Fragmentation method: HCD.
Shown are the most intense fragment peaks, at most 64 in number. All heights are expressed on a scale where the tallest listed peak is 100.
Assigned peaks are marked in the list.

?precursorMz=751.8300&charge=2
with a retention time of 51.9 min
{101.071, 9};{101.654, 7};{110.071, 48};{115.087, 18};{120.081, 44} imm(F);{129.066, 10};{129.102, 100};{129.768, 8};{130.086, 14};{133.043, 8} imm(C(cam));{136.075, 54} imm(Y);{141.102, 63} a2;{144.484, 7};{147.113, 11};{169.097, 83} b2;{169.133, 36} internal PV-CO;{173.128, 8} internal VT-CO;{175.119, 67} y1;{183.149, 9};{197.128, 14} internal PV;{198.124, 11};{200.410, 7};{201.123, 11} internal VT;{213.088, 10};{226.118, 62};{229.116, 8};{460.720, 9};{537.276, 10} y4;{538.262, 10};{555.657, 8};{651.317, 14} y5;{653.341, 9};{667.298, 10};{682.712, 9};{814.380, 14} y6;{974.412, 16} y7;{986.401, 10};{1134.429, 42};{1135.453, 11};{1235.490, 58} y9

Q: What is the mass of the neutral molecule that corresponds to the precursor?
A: 1501.645 Da, found by subtracting 1.00728 from the m/z and multiplying the difference by 2.

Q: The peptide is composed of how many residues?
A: Peptide length = 12 residues.

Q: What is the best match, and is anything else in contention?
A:
  APVTC(+57.02)C(+57.02)YNFTNR (0.99)

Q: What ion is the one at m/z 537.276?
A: m/z 537.276 is y4: the last 4 residues (FTNR), charge 1+.

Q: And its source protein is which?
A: C-C motif chemokine 2 (CCL2, P13500), residues 30 to 41.